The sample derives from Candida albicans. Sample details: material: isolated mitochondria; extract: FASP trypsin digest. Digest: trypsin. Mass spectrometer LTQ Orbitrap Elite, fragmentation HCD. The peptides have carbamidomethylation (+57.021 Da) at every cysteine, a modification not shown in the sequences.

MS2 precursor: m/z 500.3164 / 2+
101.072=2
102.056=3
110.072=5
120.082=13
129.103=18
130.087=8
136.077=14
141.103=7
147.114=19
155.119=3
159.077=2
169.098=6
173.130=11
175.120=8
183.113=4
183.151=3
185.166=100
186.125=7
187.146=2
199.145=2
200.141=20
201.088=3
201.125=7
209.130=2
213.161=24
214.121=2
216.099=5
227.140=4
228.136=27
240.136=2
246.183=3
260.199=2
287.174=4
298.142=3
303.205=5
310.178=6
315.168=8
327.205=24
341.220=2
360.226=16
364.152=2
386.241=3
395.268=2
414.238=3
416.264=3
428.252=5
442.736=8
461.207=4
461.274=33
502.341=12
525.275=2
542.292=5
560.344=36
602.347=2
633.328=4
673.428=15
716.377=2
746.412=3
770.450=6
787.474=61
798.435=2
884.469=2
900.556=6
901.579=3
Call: VINIVTGGVK 99%
Mods: none
Chemical formula: C45H82N12O13
Protein match: Acylglycerone-phosphate reductase (AYR1, A0A1D8PJ12)
Position in protein: 175-184
Organism: Candida albicans
Precursor neutral mass: 998.618 Da
Assignments: 147.11 y1; 246.18 y2; 303.21 y3; 360.23 y4; 461.27 y5; 560.34 y6; 673.43 y7; 787.47 y8; 900.56 y9; 213.16 b2; 327.21 b3; 129.10 y1-H2O; 130.09 y1-NH3; 770.45 y8-NH3; 310.18 b3-NH3; 185.17 a2; 159.08 int(TG); 173.13 int(VT-CO); 183.11 int(VT-H2O); 200.14 int(IN-CO); 201.13 int(VT); 214.12 int(GGV); 216.10 int(TGG); 228.14 int(IN); 315.17 int(VTGG); 341.22 int(INI); 428.25 int(NIVT)